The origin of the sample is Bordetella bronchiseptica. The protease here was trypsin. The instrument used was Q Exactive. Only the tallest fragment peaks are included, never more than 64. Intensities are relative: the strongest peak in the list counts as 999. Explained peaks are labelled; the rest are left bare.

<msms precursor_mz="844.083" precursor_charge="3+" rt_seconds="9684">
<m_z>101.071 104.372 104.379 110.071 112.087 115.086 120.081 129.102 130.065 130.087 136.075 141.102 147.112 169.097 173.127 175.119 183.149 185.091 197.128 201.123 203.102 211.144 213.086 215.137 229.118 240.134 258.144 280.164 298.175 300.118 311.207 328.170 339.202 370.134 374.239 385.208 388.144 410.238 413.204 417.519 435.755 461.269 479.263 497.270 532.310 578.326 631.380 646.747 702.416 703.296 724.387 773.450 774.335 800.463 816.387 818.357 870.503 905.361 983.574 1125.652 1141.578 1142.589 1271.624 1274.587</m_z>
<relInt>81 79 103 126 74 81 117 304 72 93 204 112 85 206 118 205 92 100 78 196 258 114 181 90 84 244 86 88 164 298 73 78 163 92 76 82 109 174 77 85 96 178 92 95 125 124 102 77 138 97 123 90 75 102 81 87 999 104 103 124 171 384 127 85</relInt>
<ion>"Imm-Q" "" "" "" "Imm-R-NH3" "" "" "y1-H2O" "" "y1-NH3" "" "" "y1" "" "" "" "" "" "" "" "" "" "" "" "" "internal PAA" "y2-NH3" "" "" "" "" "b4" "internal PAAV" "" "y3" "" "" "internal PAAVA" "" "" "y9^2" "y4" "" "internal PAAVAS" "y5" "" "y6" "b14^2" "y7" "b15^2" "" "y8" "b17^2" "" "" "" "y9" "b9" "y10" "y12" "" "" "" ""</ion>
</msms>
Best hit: GGGRPDM(ox)AM(ox)GGGTDLAALPAAVASVQK
Probability correct: 0.99
Calculated mass: 2529.2316 Da
Intensity explained: 43%
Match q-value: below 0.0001
Protein's organism: Bordetella bronchiseptica
Residues whose order the peaks leave open: G1-R4, P5-M9, G10-D14, V25-Q26